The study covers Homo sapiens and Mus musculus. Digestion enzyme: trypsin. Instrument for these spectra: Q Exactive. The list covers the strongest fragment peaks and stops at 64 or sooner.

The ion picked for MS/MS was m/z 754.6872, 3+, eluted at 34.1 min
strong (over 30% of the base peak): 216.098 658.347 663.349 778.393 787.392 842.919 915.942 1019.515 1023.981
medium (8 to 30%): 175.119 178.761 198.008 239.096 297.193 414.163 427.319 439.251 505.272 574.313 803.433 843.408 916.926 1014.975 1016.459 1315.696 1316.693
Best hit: SQSEEQEEPAKTDQAVSKDR, probability 90%
PTMs: none
Theoretical neutral mass: 2261.0408 Da
Mass error: -0.4 ppm
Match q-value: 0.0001
Protein: Calcium-independent phospholipase A2-gamma (PNPLA8, Q9NP80)
Protein positions: 319-338
Taxon: Homo sapiens
Measured neutral mass: 2261.040 Da
Fragment assignments: 175.119 y1, 216.098 b2, 297.193 int. PAK, 414.163 b4-H2O, 505.272 y4, 574.313 y10++, 658.347 y12++, 778.393 y14-H2O++, 787.392 y14++, 803.433 y7, 842.919 y15-NH3++, 915.942 y16++, 1014.975 y18-H2O++, 1019.515 y9, 1023.981 y18++, 1315.696 y12, 1316.693 y12 iso1